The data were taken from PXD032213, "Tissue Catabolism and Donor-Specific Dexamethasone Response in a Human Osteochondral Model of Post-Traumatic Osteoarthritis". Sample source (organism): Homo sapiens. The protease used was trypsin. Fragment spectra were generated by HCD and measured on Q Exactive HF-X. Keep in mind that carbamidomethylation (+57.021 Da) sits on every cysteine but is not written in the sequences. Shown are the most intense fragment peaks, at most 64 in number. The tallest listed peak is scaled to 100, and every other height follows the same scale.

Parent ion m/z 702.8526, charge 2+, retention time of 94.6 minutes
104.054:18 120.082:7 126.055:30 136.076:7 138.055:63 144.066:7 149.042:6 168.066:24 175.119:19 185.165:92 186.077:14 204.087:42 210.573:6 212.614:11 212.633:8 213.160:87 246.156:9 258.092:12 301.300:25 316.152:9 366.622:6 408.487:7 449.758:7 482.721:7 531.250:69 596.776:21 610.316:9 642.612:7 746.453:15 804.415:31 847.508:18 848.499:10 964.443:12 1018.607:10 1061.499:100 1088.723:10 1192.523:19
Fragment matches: 175.119 [y1 +R]; 246.156 [y2 +A]; 804.415 [y6]; 964.443 [y7 +C]; 482.721 [y7^2]; 1061.499 [y8 +P]; 531.250 [y8^2]; 1192.523 [y9 +M]; 596.776 [y9^2]; 213.160 [b2 +VI]; 185.165 [a2]; 258.092 [int. PC]; 104.054 [M immonium]
ID: VIMPCSWWVAR (99%)
Mods: only the fixed ones | Chemical formula: C65H97N17O14S2 | Cleavages seen: 6 of 10